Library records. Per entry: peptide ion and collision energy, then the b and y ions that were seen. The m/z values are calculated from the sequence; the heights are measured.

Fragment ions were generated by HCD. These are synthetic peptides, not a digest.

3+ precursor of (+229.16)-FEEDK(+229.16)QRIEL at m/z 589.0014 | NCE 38
[132.102,11.5] (y1), [261.145,3.8] (y2), [377.239,26.9] (b1), [506.281,34.6] (b2), [508.327,100.0] (y6++), [530.330,7.7] (y4)
[554.308,65.4] (b5++), [565.840,15.4] (y7++), [618.337,46.1] (b6++), [630.361,19.2] (y8++), [635.324,19.2] (b3), [658.388,7.7] (y5)
[694.883,15.4] (y9++), [750.351,61.5] (b4)

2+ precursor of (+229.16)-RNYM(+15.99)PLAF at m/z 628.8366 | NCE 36
[166.086,100.0] (y1), [237.123,45.2] (y2), [386.271,16.7] (b1), [405.710,76.2] (b4++), [447.260,19.0] (y4), [454.237,57.1] (b5++)
[500.314,64.3] (b2), [510.779,50.0] (b6++), [546.297,11.9] (b7++), [663.378,38.1] (b3), [810.413,40.5] (b4), [1020.550,9.5] (b6)

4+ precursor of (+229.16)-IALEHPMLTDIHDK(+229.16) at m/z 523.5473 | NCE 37
[314.684,79.0] (y3++), [343.254,12.0] (b1), [371.226,26.0] (y4++), [376.276,47.0] (y1), [397.242,40.0] (b5++), [414.291,26.0] (b2)
[428.740,5.0] (y5++), [433.571,6.0] (y9+++), [445.768,11.0] (b6++), [479.264,13.0] (y6++), [491.303,88.0] (y2), [511.289,17.0] (b7++)
[527.375,33.0] (b3), [535.806,18.0] (y7++), [567.831,10.0] (b8++), [601.326,16.0] (y8++), [618.355,2.0] (b9++), [649.852,20.0] (y9++)
[656.418,100.0] (b4), [675.868,40.0] (b10++), [732.410,2.0] (b11++), [741.446,8.0] (y4), [793.477,29.0] (b5), [856.473,7.0] (y5)
[957.520,8.0] (y6), [1070.604,3.0] (y7)

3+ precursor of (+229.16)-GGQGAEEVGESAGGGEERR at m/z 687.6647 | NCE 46
[166.114,9.0] (y2++), [175.119,59.0] (y1), [230.635,3.0] (y3++), [287.192,13.0] (b1), [331.220,5.0] (y2), [344.213,21.0] (b2)
[352.178,1.0] (y6++), [380.688,2.0] (y7++), [416.207,1.0] (y8++), [459.723,2.0] (y9++), [460.263,2.0] (y3), [472.272,41.0] (b3)
[529.293,100.0] (b4), [600.330,64.0] (b5), [729.373,60.0] (b6), [760.370,2.0] (y7), [831.407,6.0] (y8), [858.415,35.0] (b7)
[918.439,1.0] (y9), [957.484,2.0] (b8), [1014.505,2.0] (b9), [1047.481,2.0] (y10), [1143.548,2.0] (b10)

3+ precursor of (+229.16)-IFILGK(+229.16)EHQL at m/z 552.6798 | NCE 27
[260.160,25.0] (y2), [343.254,3.8] (b1), [397.219,11.5] (y3), [470.774,5.8] (y6++), [490.323,3.8] (b2), [526.262,3.8] (y4)
[527.316,3.8] (y7++), [565.889,17.3] (b6++), [603.407,7.7] (b3), [630.410,53.8] (b7++), [657.393,3.8] (y9++), [698.939,100.0] (b8++)
[716.491,5.8] (b4), [940.541,3.8] (y6)

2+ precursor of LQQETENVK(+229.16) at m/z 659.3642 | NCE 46
[242.150,33.0] (b2), [370.208,7.0] (b3), [376.276,100.0] (y1), [475.344,37.0] (y2), [589.387,34.0] (y3), [718.430,14.0] (y4)
[819.477,13.0] (y5), [948.520,4.0] (y6)